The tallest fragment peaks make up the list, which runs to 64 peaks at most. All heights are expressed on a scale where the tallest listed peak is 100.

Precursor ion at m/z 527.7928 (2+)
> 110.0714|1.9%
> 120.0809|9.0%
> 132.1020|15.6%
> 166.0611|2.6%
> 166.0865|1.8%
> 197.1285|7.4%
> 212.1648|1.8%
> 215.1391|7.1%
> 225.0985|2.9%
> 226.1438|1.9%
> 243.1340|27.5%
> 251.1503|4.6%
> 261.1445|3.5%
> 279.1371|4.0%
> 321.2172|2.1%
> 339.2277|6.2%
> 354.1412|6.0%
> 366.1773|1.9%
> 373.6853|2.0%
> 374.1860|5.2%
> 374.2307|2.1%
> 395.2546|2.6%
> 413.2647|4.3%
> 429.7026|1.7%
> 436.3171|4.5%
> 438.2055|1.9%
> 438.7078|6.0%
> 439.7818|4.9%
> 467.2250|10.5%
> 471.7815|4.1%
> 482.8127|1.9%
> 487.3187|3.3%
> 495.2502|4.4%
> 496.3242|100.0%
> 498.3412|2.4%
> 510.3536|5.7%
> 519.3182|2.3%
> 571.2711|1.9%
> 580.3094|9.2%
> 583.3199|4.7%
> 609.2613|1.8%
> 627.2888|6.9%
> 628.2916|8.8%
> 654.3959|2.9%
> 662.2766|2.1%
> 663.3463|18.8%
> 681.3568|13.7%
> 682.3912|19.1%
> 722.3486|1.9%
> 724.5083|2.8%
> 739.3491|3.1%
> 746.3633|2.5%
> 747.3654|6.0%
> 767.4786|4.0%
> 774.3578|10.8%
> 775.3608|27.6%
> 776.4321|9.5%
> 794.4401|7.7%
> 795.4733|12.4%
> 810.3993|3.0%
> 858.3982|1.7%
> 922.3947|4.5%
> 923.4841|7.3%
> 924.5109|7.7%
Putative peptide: SHELITLEI 0.99
Modified residues: none
Theoretical neutral mass: 1053.5706 Da
Matched intensity: 28%
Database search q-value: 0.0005
Protein: Interferon-induced GTP-binding protein Mx1 (MX1, P20591)
Protein's organism: Homo sapiens
Residues the ladder does not order: S1-H2
Peak annotations: imm H = 110.0714, y(1) = 132.1020, b(2) = 225.0985, y(2)-H2O = 243.1340, y(2) = 261.1445, b(3) = 354.1412, y(3) = 374.2307, b(4) = 467.2250, b(5) = 580.3094, b(6)-H2O = 663.3463, b(6) = 681.3568, b(7)-H2O = 776.4321, b(7) = 794.4401, b(8) = 923.4841

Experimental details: Sample origin: Homo sapiens. Experimental condition: extract: HLA-I bound peptides (immunoprecipitation). The workflow contained no protease digestion step. Fragment spectra were generated by HCD and measured on Orbitrap Fusion Lumos.